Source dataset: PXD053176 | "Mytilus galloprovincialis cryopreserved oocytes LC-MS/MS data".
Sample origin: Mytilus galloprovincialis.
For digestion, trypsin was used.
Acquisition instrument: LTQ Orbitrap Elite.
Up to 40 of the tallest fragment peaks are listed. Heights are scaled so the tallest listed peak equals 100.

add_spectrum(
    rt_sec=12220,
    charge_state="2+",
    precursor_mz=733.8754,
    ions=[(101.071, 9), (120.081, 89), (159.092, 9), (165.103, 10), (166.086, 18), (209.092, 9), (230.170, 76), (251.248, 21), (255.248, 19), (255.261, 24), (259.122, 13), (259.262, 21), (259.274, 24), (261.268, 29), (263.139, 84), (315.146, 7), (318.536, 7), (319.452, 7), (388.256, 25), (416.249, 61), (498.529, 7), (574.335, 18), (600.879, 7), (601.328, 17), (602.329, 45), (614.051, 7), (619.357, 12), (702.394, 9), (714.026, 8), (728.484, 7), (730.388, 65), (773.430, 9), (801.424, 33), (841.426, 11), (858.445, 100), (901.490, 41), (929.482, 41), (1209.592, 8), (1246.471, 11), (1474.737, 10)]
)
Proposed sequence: [+229.1629]-WWQAGAFQPF (confidence 99%)
Mass error: +1.1 ppm
Bond coverage: 8 of 9
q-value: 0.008
Protein: Neutral alpha-glucosidase AB (MGAL_10B088361, A0A8B6E2Z9)
Organism: Mytilus galloprovincialis
Peptide ends: one end was not made by the enzyme
Marked peaks: b5 = 858.445; F immonium = 120.081; y2 = 263.139; cleaved tag = 230.170; b3 = 730.388; b1 = 416.249; b2 = 602.329; a6 = 901.490; b6 = 929.482; b4 = 801.424; a1 = 388.256; a2 = 574.335; y1 = 166.086; b5-NH3 = 841.426; a3 = 702.394; W immonium = 159.092; Q immonium = 101.071; a4 = 773.430; int. WQ = 315.146